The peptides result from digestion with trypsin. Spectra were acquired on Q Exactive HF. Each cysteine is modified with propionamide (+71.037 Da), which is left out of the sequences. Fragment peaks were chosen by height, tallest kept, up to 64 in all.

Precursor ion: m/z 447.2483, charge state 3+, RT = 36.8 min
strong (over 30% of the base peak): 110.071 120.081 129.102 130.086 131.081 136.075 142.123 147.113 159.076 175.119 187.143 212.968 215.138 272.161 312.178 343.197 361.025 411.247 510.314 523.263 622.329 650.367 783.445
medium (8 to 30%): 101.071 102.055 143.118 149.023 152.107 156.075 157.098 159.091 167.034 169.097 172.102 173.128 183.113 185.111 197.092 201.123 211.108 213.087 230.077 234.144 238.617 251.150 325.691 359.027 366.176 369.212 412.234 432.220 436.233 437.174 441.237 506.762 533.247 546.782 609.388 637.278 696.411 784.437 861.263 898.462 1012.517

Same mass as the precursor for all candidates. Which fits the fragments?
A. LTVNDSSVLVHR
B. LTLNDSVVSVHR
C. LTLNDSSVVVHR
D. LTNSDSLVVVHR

C, peptide LTLNDSSVVVHR. Looking at matched b and y ions, we get 4 for A, 9 for B, 11 for C and 6 for D.

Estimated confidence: near certain, 99%
Annotated peaks:
187.143: a2
175.119: y1
510.314: y4
110.071: immonium H
215.138: b2
411.247: y3
312.178: y2
783.445: y7
1012.517: y9
506.762: y9(2+)
609.388: y5
696.411: y6
898.462: y8
Likely also present: TGIVSGFGR (2+), giving b2 159.076, b3 272.161, y4 436.233, y5 523.263, y6 622.329